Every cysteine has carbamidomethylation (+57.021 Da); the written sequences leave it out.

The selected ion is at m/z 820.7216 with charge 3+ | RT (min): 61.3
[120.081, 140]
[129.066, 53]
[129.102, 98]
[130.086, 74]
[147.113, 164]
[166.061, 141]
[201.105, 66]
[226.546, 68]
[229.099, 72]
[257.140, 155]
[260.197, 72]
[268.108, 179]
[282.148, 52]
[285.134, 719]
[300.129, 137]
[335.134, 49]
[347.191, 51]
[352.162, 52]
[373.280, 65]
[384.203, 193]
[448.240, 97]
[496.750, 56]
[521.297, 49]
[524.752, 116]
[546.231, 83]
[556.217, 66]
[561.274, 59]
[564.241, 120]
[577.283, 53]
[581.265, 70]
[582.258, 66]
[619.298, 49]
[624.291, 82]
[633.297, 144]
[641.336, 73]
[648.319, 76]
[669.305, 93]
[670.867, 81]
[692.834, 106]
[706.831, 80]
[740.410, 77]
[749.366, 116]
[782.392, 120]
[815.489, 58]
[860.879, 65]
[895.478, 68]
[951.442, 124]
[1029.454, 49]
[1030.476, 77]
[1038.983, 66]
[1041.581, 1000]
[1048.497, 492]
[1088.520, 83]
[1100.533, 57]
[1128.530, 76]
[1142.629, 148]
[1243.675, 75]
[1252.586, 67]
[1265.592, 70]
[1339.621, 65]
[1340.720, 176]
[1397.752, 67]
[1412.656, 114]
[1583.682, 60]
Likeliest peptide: FHVSGLVHDESGFPMATAETAEK (prob. 0.99)
Mass error: +0.1 ppm
Cleavages seen: 17 of 22
Fragment matches: 120.081 Imm-F, 129.102 y1-H2O, 130.086 y1-NH3, 147.113 y1, 201.105 internal PM-CO, 229.099 internal PM, 257.140 a2, 285.134 b2, 347.191 y3, 352.162 internal VHD, 384.203 b3, 448.240 y4, 496.750 b9^2, 524.752 y10^2, 561.274 b10^2, 577.283 y5, 624.291 b12-H2O^2, 633.297 b12^2, 641.336 b6, 648.319 y6, 706.831 b13^2, 740.410 b7, 749.366 y7, 860.879 y16^2, 951.442 y9, 1030.476 y10-H2O, 1038.983 y20^2, 1048.497 y10, 1088.520 y21^2, 1252.586 y12, 1265.592 b12, 1339.621 y13, 1412.656 b13, 1583.682 y15

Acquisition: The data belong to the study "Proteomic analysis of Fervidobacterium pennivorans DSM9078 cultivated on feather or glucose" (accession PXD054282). Sample organism: Fervidobacterium pennivorans DSM 9078. Sample details: strain: DSM 9078; genome: CP003260. Cleaved with trypsin. Data acquired on Orbitrap Exploris 480.